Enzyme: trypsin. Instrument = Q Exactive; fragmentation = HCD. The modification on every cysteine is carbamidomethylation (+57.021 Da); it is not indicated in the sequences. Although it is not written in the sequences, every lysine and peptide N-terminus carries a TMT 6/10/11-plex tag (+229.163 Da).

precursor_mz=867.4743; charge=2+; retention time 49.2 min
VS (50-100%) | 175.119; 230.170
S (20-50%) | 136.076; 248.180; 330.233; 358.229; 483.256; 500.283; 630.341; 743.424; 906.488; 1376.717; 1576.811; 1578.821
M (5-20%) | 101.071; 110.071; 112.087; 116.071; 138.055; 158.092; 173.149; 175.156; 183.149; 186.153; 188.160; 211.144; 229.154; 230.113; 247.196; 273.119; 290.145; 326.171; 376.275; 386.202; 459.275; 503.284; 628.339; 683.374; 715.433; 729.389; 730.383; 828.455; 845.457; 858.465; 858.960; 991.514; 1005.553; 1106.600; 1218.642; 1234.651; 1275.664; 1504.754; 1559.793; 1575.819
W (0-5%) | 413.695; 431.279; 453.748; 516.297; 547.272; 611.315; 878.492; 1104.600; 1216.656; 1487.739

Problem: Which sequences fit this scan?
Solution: QTGNLYVTQPLDR - 99%

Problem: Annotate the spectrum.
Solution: 175.12 is y1 +R | 290.15 is y2 +D | 500.28 is y4 +PL | 628.34 is y5 +Q | 729.39 is y6 +T | 828.46 is y7 +V | 991.51 is y8 +Y | 1104.60 is y9 +L | 1218.64 is y10 +N | 1275.66 is y11 +G | 1376.72 is y12 +T | 358.23 is b1 +Q | 459.28 is b2 +T | 516.30 is b3 +G | 630.34 is b4 +N | 743.42 is b5 +L | 906.49 is b6 +Y | 1005.55 is b7 +V | 1106.60 is b8 +T | 1234.65 is b9 +Q | 158.09 is y1-NH3 | 273.12 is y2-NH3 | 386.20 is y3-NH3 | 483.26 is y4-NH3 | 611.32 is y5-NH3 | 1216.66 is b9-H2O | 330.23 is a1 | 431.28 is a2 | 715.43 is a5 | 878.49 is a6 | 858.47 is precursor-H2O++ | 858.96 is precursor-NH3++ | 183.15 is internal PL-CO | 211.14 is internal PL | 230.11 is internal TQ | 326.17 is internal PLD | 101.07 is imm. Q | 112.09 is imm. R-NH3 | 136.08 is imm. Y | 230.17 is tag ion

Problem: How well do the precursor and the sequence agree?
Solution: Compared with the calculated m/z (867.4728), the error amounts to +1.7 ppm.

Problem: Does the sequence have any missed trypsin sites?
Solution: Count: 0.

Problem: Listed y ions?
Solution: y1, y2, y4, y5, y6, y7, y8, y9, y10, y11 and y12.